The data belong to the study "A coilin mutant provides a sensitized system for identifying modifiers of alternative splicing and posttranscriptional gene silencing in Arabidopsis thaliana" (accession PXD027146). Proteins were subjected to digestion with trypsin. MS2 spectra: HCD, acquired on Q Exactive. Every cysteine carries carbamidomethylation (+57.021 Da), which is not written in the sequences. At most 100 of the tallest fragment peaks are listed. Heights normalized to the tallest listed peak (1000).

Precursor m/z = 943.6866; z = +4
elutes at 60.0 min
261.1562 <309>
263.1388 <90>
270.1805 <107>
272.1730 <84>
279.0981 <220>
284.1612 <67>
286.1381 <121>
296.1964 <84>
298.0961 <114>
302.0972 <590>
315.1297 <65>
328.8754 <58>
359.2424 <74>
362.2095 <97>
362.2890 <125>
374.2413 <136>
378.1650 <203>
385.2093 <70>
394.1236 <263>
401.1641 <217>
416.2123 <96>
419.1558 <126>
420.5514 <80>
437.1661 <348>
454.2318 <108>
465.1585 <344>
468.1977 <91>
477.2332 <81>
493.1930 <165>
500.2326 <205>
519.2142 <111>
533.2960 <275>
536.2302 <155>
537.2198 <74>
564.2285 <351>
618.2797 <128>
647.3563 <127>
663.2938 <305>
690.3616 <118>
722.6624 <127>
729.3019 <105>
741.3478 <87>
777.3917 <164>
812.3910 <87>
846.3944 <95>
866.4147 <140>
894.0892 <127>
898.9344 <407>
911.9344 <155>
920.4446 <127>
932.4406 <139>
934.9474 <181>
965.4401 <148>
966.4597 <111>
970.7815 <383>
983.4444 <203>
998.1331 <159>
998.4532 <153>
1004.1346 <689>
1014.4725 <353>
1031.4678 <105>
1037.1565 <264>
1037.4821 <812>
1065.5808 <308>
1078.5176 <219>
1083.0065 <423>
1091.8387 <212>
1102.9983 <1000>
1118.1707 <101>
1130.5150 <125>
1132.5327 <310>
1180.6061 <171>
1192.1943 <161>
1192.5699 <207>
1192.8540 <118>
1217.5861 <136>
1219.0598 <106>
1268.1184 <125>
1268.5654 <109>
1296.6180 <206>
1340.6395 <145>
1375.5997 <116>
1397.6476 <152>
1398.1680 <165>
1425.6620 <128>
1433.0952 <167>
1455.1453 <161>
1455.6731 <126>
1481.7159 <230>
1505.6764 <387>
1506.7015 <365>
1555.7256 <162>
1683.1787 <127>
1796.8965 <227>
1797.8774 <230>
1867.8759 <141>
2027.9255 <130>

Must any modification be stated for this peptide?
Modifications to report: none.

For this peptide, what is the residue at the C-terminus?
Residue: lysine (K).

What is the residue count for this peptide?
Its length is 34 residues.

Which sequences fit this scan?
VVADDYVTDDSGTGIVHCAPAFGEDDYRVCLLNK (confidence 99%)

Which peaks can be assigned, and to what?
261.1562: y2
270.1805: b3
286.1381: int(VAD)
302.0972: int(ADD)
374.2413: y3
378.1650: int(DYV)
385.2093: b4
394.1236: int(DDY)
401.1641: int(VADD)
465.1585: int(ADDY)
493.1930: int(DDYV)
500.2326: b5
533.2960: y8 2+
647.3563: y5
663.2938: b6
741.3478: y12 2+
898.9344: y15 2+
1004.1346: y27 3+
1014.4725: y17 2+
1037.1565: y28 3+
1037.4821: y28 3+ M+1
1065.5808: y8
1083.0065: y18 2+
1132.5327: y19 2+
1180.6061: y9
1217.5861: y21 2+
1268.1184: y22 2+
1296.6180: y23 2+
1397.6476: y25 2+
1455.1453: y26 2+
1481.7159: y12
1505.6764: y27 2+
1796.8965: y15
1867.8759: y16
2027.9255: y17